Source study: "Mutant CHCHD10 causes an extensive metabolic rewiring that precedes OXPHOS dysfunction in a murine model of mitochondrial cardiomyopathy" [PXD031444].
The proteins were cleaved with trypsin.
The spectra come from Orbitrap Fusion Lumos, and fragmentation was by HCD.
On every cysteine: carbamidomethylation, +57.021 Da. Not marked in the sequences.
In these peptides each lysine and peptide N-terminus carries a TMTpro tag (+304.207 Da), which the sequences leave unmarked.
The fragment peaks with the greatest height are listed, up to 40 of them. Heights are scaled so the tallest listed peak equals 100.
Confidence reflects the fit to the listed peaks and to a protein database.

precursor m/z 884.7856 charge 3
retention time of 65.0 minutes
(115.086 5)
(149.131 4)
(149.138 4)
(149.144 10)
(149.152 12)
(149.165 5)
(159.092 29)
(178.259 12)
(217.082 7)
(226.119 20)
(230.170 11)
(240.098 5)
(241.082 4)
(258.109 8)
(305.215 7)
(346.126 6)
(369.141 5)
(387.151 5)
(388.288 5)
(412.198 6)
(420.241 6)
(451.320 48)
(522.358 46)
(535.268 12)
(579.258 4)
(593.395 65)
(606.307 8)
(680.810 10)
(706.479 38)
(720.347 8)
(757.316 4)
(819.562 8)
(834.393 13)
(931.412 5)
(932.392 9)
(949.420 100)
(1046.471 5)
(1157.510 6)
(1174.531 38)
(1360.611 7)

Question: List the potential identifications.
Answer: DDANNDPQWSEEQLIAAK
P(correct): 99%
Other contenders: nothing close

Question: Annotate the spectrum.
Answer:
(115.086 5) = ?
(149.131 4) = ?
(149.138 4) = ?
(149.144 10) = ?
(149.152 12) = ?
(149.165 5) = ?
(159.092 29) = W immonium
(178.259 12) = ?
(217.082 7) = internal SE
(226.119 20) = internal PQ
(230.170 11) = ?
(240.098 5) = internal EQ-H2O
(241.082 4) = ?
(258.109 8) = internal EQ
(305.215 7) = intact tag
(346.126 6) = internal SEE
(369.141 5) = internal EEQ-H2O
(387.151 5) = internal EEQ
(388.288 5) = ?
(412.198 6) = internal PQW
(420.241 6) = b1
(451.320 48) = y1
(522.358 46) = y2
(535.268 12) = b2
(579.258 4) = ?
(593.395 65) = y3
(606.307 8) = b3
(680.810 10) = ?
(706.479 38) = y4
(720.347 8) = b4
(757.316 4) = internal PQWSEE
(819.562 8) = y5
(834.393 13) = b5
(931.412 5) = b6-H2O
(932.392 9) = b6-NH3
(949.420 100) = b6
(1046.471 5) = b7
(1157.510 6) = b8-NH3
(1174.531 38) = b8
(1360.611 7) = b9